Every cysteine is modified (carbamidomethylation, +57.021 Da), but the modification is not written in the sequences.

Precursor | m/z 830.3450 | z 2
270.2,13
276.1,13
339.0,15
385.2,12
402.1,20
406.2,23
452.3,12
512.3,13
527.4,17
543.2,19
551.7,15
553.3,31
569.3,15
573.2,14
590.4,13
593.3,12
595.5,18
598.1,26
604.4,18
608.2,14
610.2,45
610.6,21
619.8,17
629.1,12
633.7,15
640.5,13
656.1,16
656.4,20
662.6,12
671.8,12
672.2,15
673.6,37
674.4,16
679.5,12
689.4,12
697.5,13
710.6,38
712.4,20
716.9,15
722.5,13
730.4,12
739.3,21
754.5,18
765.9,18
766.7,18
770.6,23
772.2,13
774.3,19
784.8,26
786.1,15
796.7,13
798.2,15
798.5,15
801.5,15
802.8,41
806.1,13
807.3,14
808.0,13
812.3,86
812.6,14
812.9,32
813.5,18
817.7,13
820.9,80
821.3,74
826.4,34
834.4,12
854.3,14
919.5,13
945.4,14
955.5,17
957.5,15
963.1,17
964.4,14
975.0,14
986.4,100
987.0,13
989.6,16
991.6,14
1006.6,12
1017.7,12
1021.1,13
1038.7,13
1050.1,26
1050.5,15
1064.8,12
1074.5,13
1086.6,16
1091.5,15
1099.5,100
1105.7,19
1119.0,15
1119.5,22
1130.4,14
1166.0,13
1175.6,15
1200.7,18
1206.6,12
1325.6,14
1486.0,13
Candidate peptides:
  ESACILCSEGFACR, probability 99%
Modified residues: only the fixed ones; Molecular formula: C66H106N20O24S3; Monoisotopic mass: 1658.6851 Da; Precursor error: -5.8 ppm; Bonds covered: 9 of 13; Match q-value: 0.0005; Protein's organism: Prymnesium parvum
Annotation:
b3-H2O+	270.2
y3+	406.2
b5-H2O+	543.2
y4+	553.3
y5+	610.2
b6-H2O+	656.4
y6+	739.3
y13++	765.9
parent-H2O++	820.9
y7+	826.4
b7+	834.4
y8+	986.4
b9+	1050.5
y9+	1099.5
b12+	1325.6

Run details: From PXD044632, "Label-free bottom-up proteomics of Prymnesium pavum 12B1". Source organism: Prymnesium parvum. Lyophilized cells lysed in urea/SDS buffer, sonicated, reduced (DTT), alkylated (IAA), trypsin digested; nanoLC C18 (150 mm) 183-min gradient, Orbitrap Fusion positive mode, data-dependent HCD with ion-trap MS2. Sample conditions: strain: 12B1; material: lyophilized cell pellet; extract: tryptic peptides (urea/SDS lysate). The protein sample was treated with trypsin for digestion. These are CID spectra acquired on Orbitrap Fusion. Fragments were measured at unit resolution, so match them within 0.5 m/z.